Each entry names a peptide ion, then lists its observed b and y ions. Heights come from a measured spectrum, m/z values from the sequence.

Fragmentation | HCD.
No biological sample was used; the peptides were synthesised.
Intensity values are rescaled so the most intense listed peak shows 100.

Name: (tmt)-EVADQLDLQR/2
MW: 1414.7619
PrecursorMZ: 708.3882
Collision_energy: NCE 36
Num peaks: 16
175.12 38 y1
303.18 6 y2
359.21 48 b1
416.26 89 y3
458.28 27 b2
529.32 22 b3
531.29 8 y4
644.35 80 b4
772.43 100 y6
885.49 14 b6
887.46 10 y7
958.50 22 y8
1000.51 80 b7
1057.56 27 y9
1113.60 9 b8
1241.66 10 b9

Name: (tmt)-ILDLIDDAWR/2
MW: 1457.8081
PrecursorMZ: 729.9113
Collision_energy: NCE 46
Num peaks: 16
175.12 84 y1
343.25 48 b1
361.20 11 y2
432.24 79 y3
456.34 16 b2
547.26 42 y4
571.37 100 b3
662.29 3 y5
684.45 35 b4
775.37 3 y6
797.53 5 b5
888.46 19 y7
912.56 7 b6
1003.48 3 y8
1027.59 13 b7
1116.57 5 y9

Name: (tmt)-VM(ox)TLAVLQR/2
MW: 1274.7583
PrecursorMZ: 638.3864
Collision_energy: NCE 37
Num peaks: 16
175.12 100 y1
303.18 12 y2
329.24 70 b1
416.26 11 y3
476.27 8 b2
515.33 9 y4
577.32 11 b3
586.37 15 y5
690.41 12 b4
699.45 50 y6
761.44 31 b5
800.50 22 y7
860.51 23 b6
947.53 5 y8
973.60 7 b7
1101.65 2 b8

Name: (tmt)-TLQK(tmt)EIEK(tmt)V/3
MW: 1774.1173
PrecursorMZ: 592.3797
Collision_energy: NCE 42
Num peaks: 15
331.22 100 b1
444.30 60 b2
465.31 20 b4^2+
475.34 74 y2
529.83 86 b5^2+
572.36 62 b3
602.39 36 y6^2+
604.39 70 y3
650.90 52 b7^2+
666.42 28 y7^2+
717.47 60 y4
722.96 48 y8^2+
846.51 38 y5
1058.66 8 b5
1300.79 8 b7

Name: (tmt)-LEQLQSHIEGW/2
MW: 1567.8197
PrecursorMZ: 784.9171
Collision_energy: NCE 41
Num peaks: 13
205.10 5 y1
262.12 5 y2
343.25 13 b1
472.30 33 b2
533.30 7 b7^2+
589.84 1 b8^2+
600.36 100 b3
641.30 2 y5
654.36 2 b9^2+
713.44 78 b4
841.50 93 b5
928.53 78 b6
1065.59 3 b7

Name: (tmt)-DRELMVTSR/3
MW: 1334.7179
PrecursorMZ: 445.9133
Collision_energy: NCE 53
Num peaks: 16
175.12 100 y1
251.15 44 b2^2+
262.15 22 y2
315.67 59 b3^2+
345.20 65 b1
363.20 34 y3
372.22 23 b4^2+
437.74 9 b5^2+
462.27 25 y4
501.30 5 b2
593.31 13 y5
630.34 4 b3
706.39 4 y6
743.42 4 b4
835.43 3 y7
874.47 2 b5

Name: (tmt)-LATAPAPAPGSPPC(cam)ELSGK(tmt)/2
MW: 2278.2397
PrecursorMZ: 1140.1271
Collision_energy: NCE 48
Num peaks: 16
343.25 92 b1
376.28 11 y1
414.29 100 b2
433.30 20 y2
515.34 80 b3
520.33 24 y3
586.38 40 b4
633.41 12 y4
683.43 7 b5
754.47 9 b6
762.46 7 y5
922.49 5 y6
1019.54 10 y7
1116.59 9 y8
1203.62 1 y9
1357.70 2 y11

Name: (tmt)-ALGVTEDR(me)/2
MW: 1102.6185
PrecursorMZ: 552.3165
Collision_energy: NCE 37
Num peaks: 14
189.13 100 y1
301.21 35 b1
304.16 28 y2
414.29 19 b2
433.20 2 y3
471.31 22 b3
534.25 6 y4
570.38 29 b4
633.32 4 y5
671.43 14 b5
690.34 21 y6
800.47 14 b6
803.43 20 y7
915.50 40 b7

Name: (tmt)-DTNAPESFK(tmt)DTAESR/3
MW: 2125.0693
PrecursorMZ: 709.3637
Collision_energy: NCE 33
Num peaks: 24
175.12 30 y1
262.15 100 y2
345.20 28 b1
446.24 10 b2
462.23 2 y4
518.29 3 y7^2+
560.29 31 b3
563.28 68 y5
591.82 8 y8^2+
631.32 55 b4
635.34 34 y9^2+
678.31 9 y6
724.89 17 b9^2+
748.38 36 y11^2+
782.41 80 b10^2+
783.90 14 y12^2+
832.93 14 b11^2+
840.92 10 y13^2+
857.42 19 b6
868.45 18 b12^2+
891.45 36 y14^2+
932.97 62 b13^2+
976.49 34 b14^2+
1495.76 5 y11

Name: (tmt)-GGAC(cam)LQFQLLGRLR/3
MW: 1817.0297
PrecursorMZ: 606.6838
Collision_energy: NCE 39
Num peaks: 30
175.12 51 y1
222.66 1 y3^2+
251.17 3 y4^2+
287.19 4 b1
288.20 10 y2
307.71 6 y5^2+
344.21 6 b2
364.25 7 y6^2+
415.25 34 b3
428.28 6 y7^2+
444.30 2 y3
501.33 12 y4
501.81 10 y8^2+
565.84 5 y9^2+
575.28 100 b4
614.41 16 y5
622.39 5 y10^2+
688.36 39 b5
702.40 3 y11^2+
727.49 10 y6
737.92 1 y12^2+
765.92 16 b12^2+
766.43 13 y13^2+
816.42 36 b6
822.47 12 b13^2+
855.55 8 y7
963.49 6 b7
1002.62 6 y8
1091.55 3 b8
1130.68 2 y9

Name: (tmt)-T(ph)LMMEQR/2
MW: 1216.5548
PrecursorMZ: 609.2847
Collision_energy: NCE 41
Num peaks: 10
175.12 70 y1
303.18 100 y2
411.18 10 b1
432.22 8 y3
524.27 3 b2
563.26 16 y4
655.31 7 b3
694.30 19 y5
786.35 3 b4
807.39 15 y6

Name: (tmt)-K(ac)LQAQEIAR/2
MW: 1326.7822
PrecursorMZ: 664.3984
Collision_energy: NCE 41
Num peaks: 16
175.12 100 y1
246.16 20 y2
356.73 8 b4^2+
359.24 30 y3
400.28 81 b1
485.28 3 b6^2+
488.28 5 y4
513.36 34 b2
616.34 4 y5
641.42 38 b3
687.38 11 y6
712.46 22 b4
815.44 7 y7
840.51 11 b5
928.52 12 y8
969.56 11 b6

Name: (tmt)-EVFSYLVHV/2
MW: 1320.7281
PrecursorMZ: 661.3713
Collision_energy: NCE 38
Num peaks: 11
255.15 100 y2
354.21 7 y3
359.21 15 b1
458.28 17 b2
467.30 1 y4
602.83 2 b8^2+
605.35 16 b3
692.38 42 b4
855.45 69 b5
968.53 62 b6
1067.60 22 b7

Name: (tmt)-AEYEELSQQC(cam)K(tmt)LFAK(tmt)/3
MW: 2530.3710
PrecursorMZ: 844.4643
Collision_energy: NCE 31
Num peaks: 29
301.21 47 b1
376.28 89 y1
430.25 78 b2
447.31 67 y2
532.87 18 y5^2+
593.31 30 b3
594.38 95 y3
612.88 55 y6^2+
676.91 38 y7^2+
707.47 55 y4
722.36 54 b4
740.94 36 y8^2+
784.46 59 y9^2+
841.00 59 y10^2+
851.40 87 b5
905.52 50 y11^2+
912.96 89 b11^2+
964.48 64 b6
969.51 98 b12^2+
1043.04 62 b13^2+
1051.57 100 y13^2+
1064.72 9 y5
1078.56 49 b14^2+
1116.09 53 y14^2+
1224.75 27 y6
1307.63 22 b9
1352.81 14 y7
1480.87 6 y8
1567.90 9 y9